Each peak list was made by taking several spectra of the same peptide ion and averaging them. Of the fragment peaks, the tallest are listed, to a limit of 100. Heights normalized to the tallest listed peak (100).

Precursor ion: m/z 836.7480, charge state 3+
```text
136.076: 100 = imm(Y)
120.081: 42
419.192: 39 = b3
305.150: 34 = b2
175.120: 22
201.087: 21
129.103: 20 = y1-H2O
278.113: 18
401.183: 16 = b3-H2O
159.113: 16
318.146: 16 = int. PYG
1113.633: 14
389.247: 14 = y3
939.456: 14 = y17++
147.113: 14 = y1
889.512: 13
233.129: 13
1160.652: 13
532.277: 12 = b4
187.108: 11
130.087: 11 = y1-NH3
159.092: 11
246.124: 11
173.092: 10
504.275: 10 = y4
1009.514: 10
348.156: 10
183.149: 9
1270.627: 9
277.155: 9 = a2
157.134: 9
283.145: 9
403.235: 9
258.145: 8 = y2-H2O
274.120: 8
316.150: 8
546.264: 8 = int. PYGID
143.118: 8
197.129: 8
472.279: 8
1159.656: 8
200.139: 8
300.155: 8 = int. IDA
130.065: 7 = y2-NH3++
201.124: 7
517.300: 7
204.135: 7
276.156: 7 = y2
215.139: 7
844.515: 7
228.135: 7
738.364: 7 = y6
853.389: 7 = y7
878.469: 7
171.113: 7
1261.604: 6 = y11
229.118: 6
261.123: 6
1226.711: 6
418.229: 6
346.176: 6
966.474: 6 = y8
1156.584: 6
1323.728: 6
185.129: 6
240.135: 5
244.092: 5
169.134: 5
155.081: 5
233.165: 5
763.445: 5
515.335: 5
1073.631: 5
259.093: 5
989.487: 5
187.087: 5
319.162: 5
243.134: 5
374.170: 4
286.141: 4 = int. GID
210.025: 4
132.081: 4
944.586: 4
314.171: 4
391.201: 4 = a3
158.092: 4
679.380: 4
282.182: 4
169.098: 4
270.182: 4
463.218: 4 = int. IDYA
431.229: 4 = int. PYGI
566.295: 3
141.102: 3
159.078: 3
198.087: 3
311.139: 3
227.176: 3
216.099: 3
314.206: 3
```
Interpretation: (fo)-LYNIVPYGIDATGHIDYADLEK
Confidence in the match: 99%
Mods: formylation on the N-terminus
Elemental formula: C115H170N26O37
Intensity explained: 41%
Protein match: Serine hydroxymethyltransferase (glyA, P0A825)
Organism: Escherichia coli
Residues whose order the peaks leave open: L1-Y2, P6-A11, T12-H14, Y17-A18

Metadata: The material is from Escherichia coli. The fragments were produced by HCD.